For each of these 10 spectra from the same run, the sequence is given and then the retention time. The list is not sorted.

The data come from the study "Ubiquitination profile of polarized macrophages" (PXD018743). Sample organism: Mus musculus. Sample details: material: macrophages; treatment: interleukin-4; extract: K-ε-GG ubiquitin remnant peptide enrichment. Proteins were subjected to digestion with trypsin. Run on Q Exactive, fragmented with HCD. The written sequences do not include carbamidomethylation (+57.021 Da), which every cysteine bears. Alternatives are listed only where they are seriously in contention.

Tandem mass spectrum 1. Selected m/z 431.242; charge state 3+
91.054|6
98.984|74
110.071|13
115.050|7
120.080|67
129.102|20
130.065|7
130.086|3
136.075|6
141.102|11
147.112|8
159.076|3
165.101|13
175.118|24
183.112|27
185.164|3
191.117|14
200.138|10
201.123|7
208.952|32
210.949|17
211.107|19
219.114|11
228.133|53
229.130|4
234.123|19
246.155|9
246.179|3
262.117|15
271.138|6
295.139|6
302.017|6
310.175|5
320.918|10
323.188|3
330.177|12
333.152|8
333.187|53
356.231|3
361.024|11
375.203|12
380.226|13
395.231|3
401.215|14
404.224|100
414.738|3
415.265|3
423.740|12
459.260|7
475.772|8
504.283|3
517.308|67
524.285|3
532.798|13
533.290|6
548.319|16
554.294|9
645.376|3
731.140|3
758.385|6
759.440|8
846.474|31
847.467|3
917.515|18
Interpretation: LNFASK[+114.0429]LASAR [99%]
Explained peaks:
m/z 120.080: Imm-F
m/z 159.076: int AS
m/z 175.118: y1
m/z 191.117: int FA-CO
m/z 200.138: a2
m/z 211.107: b2-NH3
m/z 219.114: int FA
m/z 228.133: b2
m/z 229.130: y2-NH3
m/z 234.123: int NF-CO
m/z 246.155: y2
m/z 262.117: int NF
m/z 330.177: int SK[+114.0429]
m/z 333.152: int NFA
m/z 333.187: y3
m/z 356.231: int K[+114.0429]L
m/z 375.203: b3
m/z 380.226: y6²⁺
m/z 401.215: int ASK[+114.0429]
m/z 404.224: y4
m/z 414.738: y7-H2O²⁺
m/z 423.740: y7²⁺
m/z 459.260: y8²⁺
m/z 517.308: y5
m/z 524.285: y9-NH3²⁺
m/z 532.798: y9²⁺
m/z 758.385: b6-NH3
m/z 759.440: y6
m/z 846.474: y7
m/z 917.515: y8
RT (min): 50.1

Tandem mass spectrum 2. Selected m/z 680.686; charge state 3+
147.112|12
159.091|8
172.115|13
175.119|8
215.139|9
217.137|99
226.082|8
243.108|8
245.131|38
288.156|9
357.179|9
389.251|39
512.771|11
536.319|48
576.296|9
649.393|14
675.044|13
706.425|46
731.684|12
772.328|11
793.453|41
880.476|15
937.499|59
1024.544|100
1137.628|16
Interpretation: MLENQSSLLSGSSGIFK[+114.0429]K [99%]
Explained peaks:
m/z 147.112: y1
m/z 217.137: a2
m/z 243.108: int NQ
m/z 245.131: b2
m/z 288.156: int SSL
m/z 389.251: y2
m/z 512.771: y9²⁺
m/z 536.319: y3
m/z 649.393: y4
m/z 706.425: y5
m/z 772.328: b7-H2O
m/z 793.453: y6
m/z 880.476: y7
m/z 937.499: y8
m/z 1024.544: y9
m/z 1137.628: y10
RT (min): 58.8

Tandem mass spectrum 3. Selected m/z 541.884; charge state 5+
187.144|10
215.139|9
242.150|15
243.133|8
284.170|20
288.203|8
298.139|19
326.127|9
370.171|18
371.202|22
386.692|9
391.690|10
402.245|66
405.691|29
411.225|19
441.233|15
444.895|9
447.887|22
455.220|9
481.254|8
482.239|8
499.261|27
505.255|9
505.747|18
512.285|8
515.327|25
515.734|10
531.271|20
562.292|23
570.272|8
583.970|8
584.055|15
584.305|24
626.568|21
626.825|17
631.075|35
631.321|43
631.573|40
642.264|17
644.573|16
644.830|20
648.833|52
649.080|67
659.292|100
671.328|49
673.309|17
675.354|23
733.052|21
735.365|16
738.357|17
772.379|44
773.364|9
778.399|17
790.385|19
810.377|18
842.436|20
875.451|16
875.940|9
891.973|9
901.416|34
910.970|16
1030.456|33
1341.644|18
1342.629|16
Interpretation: LAGMHYLHVTLKPTIEEICQSHK [98%]
Explained peaks:
m/z 242.150: b3
m/z 284.170: y2
m/z 326.127: int GMH
m/z 371.202: y3
m/z 386.692: y6²⁺
m/z 441.233: int PTIE
m/z 447.887: y11³⁺
m/z 481.254: y4-H2O
m/z 482.239: y4-NH3
m/z 499.261: y4
m/z 515.734: y8²⁺
m/z 562.292: b10²⁺
m/z 570.272: int PTIEE
m/z 642.264: y5-NH3
m/z 659.292: y5
m/z 671.328: y11²⁺
m/z 673.309: b6
m/z 735.365: y12²⁺
m/z 772.379: y6
m/z 778.399: y19³⁺
m/z 842.436: y14²⁺
m/z 891.973: y15²⁺
m/z 901.416: y7
m/z 1030.456: y8
m/z 1341.644: y11
RT (min): 56.0

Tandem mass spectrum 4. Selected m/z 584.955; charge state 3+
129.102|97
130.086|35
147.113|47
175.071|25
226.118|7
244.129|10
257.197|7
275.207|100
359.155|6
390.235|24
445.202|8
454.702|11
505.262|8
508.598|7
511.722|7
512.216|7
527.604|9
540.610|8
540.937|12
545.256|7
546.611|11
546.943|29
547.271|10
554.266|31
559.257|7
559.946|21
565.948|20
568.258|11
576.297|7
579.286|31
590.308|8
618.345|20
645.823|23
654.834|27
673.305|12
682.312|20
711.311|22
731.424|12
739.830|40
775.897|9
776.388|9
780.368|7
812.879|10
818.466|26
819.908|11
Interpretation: DSK[+114.0429]EHSHSLLDDKK [99%]
Explained peaks:
m/z 129.102: y1-H2O
m/z 130.086: y1-NH3
m/z 147.113: y1
m/z 175.071: a2
m/z 244.129: y4-H2O²⁺
m/z 257.197: y2-H2O
m/z 275.207: y2
m/z 359.155: int DDK
m/z 390.235: y3
m/z 445.202: b3
m/z 505.262: y4
m/z 511.722: b8²⁺
m/z 546.611: y13³⁺
m/z 559.257: b9-H2O²⁺
m/z 568.258: b9²⁺
m/z 579.286: precursor-NH3³⁺
m/z 590.308: y10²⁺
m/z 618.345: y5
m/z 645.823: y11-H2O²⁺
m/z 654.834: y11²⁺
m/z 673.305: b11-H2O²⁺
m/z 682.312: b11²⁺
m/z 711.311: b5
m/z 731.424: y6
m/z 739.830: b12²⁺
m/z 775.897: y12²⁺
m/z 818.466: y7
RT (min): 19.6

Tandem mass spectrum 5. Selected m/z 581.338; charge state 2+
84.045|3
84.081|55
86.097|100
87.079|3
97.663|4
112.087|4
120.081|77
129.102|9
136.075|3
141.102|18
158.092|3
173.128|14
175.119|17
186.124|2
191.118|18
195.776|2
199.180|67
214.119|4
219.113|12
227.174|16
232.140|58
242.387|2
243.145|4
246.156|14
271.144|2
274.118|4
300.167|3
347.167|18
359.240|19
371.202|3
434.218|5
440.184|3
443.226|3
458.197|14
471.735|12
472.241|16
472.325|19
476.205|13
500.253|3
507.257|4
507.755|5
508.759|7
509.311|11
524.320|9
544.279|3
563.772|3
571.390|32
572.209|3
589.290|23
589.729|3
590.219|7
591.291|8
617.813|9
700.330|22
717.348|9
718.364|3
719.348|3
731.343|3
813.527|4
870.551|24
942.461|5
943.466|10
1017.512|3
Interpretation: GSFGK[+114.0429]VLLAR [99%]
Explained peaks:
m/z 86.097: Imm-L/I
m/z 112.087: Imm-R-NH3
m/z 120.081: Imm-F
m/z 158.092: y1-NH3
m/z 175.119: y1
m/z 246.156: y2
m/z 274.118: b3-H2O
m/z 359.240: y3
m/z 472.325: y4
m/z 509.311: y8²⁺
m/z 571.390: y5
m/z 591.291: b5
m/z 813.527: y6
m/z 870.551: y7
RT (min): 48.3

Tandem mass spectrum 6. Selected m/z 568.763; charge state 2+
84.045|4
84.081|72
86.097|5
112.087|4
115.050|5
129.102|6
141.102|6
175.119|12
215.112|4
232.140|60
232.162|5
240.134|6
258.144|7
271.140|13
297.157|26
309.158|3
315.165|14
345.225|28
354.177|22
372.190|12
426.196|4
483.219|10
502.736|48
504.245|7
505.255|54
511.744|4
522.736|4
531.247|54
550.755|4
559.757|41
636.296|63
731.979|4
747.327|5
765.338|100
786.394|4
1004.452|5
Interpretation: EK[+114.0429]EMCIGR [99%]
Explained peaks:
m/z 84.045: Imm-E-H2O
m/z 86.097: Imm-L/I
m/z 112.087: Imm-R-NH3
m/z 175.119: y1
m/z 215.112: y2-NH3
m/z 232.140: y2
m/z 345.225: y3
m/z 354.177: b2-H2O
m/z 372.190: b2
m/z 483.219: b3-H2O
m/z 504.245: y7²⁺
m/z 505.255: y4
m/z 559.757: precursor-H2O²⁺
m/z 636.296: y5
m/z 747.327: y6-H2O
m/z 765.338: y6
RT (min): 27.8

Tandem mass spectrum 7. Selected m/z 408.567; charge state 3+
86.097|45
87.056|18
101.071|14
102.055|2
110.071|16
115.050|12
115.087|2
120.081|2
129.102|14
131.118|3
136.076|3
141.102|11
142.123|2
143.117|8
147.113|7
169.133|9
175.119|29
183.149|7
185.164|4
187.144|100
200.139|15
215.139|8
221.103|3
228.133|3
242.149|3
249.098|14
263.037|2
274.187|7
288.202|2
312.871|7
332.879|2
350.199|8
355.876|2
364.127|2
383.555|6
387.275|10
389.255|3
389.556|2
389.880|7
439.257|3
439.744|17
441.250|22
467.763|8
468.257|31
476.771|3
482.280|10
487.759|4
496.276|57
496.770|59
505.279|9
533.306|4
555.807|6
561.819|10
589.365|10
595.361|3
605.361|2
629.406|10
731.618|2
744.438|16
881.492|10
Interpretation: TLQHDK[+114.0429]LVR [99%]
Explained peaks:
m/z 86.097: Imm-L/I
m/z 101.071: Imm-Q
m/z 110.071: Imm-H
m/z 175.119: y1
m/z 187.144: a2
m/z 215.139: b2
m/z 242.149: int LQ
m/z 274.187: y2
m/z 387.275: y3
m/z 441.250: y6²⁺
m/z 496.276: y7-H2O²⁺
m/z 496.770: y7-NH3²⁺
m/z 505.279: y7²⁺
m/z 561.819: y8²⁺
m/z 629.406: y4
m/z 744.438: y5
m/z 881.492: y6
RT (min): 23.7

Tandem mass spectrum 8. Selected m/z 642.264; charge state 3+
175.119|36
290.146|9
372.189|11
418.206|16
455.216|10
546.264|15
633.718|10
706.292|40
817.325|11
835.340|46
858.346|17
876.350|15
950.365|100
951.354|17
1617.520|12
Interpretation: EK[+114.0429]TCQDVDECQQDR [99%]
Explained peaks:
m/z 175.119: y1
m/z 290.146: y2
m/z 372.189: b2
m/z 418.206: y3
m/z 546.264: y4
m/z 706.292: y5
m/z 817.325: y6-H2O
m/z 835.340: y6
m/z 858.346: b6-H2O
m/z 876.350: b6
m/z 950.365: y7
RT (min): 21.7

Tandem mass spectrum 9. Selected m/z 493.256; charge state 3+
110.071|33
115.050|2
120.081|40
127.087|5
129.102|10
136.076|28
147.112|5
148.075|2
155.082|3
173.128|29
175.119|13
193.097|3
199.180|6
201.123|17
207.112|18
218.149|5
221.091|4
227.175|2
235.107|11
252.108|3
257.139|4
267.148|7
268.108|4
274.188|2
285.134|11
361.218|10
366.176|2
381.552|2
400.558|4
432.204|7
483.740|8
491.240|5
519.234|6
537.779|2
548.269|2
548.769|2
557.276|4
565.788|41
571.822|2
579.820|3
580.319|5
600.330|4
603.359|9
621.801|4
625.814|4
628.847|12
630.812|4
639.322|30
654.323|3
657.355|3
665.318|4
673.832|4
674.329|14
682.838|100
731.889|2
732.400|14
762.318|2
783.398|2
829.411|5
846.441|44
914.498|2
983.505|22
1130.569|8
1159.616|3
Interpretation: ISFFHNEK[+114.0429]SVR [99%]
Explained peaks:
m/z 110.071: Imm-H
m/z 120.081: Imm-F
m/z 173.128: a2
m/z 175.119: y1
m/z 201.123: b2
m/z 207.112: int SF-CO
m/z 235.107: int SF
m/z 252.108: int HN
m/z 257.139: int FH-CO
m/z 274.188: y2
m/z 285.134: int FH
m/z 361.218: y3
m/z 432.204: int FFH
m/z 483.740: y7-NH3²⁺
m/z 519.234: int SFFH
m/z 557.276: y8-NH3²⁺
m/z 565.788: y8²⁺
m/z 603.359: y4
m/z 630.812: y9-NH3²⁺
m/z 639.322: y9²⁺
m/z 673.832: y10-H2O²⁺
m/z 674.329: y10-NH3²⁺
m/z 682.838: y10²⁺
m/z 732.400: y5
m/z 829.411: y6-NH3
m/z 846.441: y6
m/z 983.505: y7
m/z 1130.569: y8
RT (min): 40.4

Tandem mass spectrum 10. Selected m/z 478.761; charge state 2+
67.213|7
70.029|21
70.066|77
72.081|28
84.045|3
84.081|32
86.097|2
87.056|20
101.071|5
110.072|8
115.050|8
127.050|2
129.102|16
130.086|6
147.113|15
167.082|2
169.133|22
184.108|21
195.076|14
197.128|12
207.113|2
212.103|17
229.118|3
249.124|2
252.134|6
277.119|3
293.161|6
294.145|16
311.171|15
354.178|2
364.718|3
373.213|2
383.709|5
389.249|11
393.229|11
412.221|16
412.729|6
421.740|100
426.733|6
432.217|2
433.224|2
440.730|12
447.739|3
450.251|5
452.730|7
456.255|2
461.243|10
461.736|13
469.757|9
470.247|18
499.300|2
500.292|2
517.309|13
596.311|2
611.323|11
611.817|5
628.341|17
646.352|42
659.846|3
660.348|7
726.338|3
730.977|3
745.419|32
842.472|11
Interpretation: NPVEQK[+114.0429]K [99%]
Explained peaks:
m/z 70.066: Imm-P
m/z 72.081: Imm-V
m/z 84.045: Imm-E-H2O
m/z 84.081: Imm-K-NH3
m/z 87.056: a1
m/z 101.071: Imm-Q
m/z 129.102: y1-H2O
m/z 130.086: y1-NH3
m/z 147.113: y1
m/z 169.133: int PV-CO
m/z 184.108: a2
m/z 195.076: b2-NH3
m/z 197.128: int PV
m/z 212.103: b2
m/z 229.118: int VE
m/z 293.161: b3-H2O
m/z 294.145: b3-NH3
m/z 311.171: b3
m/z 373.213: y5²⁺
m/z 389.249: y2
m/z 421.740: y6²⁺
m/z 469.757: precursor-H2O²⁺
m/z 470.247: precursor-NH3²⁺
m/z 499.300: y3-H2O
m/z 517.309: y3
m/z 628.341: y4-H2O
m/z 646.352: y4
m/z 745.419: y5
m/z 842.472: y6
RT (min): 16.0